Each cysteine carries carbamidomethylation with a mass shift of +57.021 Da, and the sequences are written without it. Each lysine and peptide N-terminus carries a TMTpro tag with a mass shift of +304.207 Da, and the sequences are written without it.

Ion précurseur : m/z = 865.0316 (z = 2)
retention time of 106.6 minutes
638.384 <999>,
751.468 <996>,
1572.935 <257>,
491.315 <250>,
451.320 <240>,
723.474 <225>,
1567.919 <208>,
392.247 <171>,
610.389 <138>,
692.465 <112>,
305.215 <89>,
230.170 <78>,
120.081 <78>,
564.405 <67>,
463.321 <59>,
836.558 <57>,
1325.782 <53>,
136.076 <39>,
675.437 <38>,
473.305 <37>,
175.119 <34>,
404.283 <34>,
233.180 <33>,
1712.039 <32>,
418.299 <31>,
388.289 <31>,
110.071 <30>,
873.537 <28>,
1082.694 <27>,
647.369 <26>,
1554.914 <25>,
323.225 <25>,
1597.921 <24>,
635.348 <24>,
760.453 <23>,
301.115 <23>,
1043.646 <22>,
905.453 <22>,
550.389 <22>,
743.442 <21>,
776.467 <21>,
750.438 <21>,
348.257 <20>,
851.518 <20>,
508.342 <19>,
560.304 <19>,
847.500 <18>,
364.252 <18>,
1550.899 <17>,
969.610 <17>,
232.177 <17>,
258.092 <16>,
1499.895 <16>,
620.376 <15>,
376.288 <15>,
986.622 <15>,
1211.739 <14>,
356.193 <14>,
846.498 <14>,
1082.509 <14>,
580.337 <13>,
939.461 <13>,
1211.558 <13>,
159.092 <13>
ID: VNELLLGILSPTR
Confidence: good, 90%
Elemental formula: C72[13C]7H138N18[15N]2O22 | Theoretical neutral mass: 1728.0470 Da | Precursor mass error: +0.9 ppm | Matched intensity: 8% | Protein: Zyg-11 related, cell cycle regulator (Zer1, A0ABK0LLN4) | Organism: Rattus norvegicus | Precursor neutral mass: 1728.049 Da | Order not fixed by the main ion series: I8-T12
Annotated peaks: y1 (175.119), y7 (743.442), y9 (969.610), y10 (1082.694), y11 (1211.739), y12 (1325.782), b1 (404.283), b3 (647.369), b4 (760.453), b5 (873.537), b6 (986.622), b7 (1043.646), y3-NH3 (356.193), a1 (376.288), tag ion (305.215)

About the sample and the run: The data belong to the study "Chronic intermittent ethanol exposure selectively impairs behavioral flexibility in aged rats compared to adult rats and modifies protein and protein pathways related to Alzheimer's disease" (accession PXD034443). The sample was taken from Rattus norvegicus. Recorded for this sample: material: hippocampus; time: young adult (8 weeks old at start); tmt mix: ethanol gavage and water gavage rats; fraction: 2. Proteolysis: trypsin. Measured on Q Exactive HF.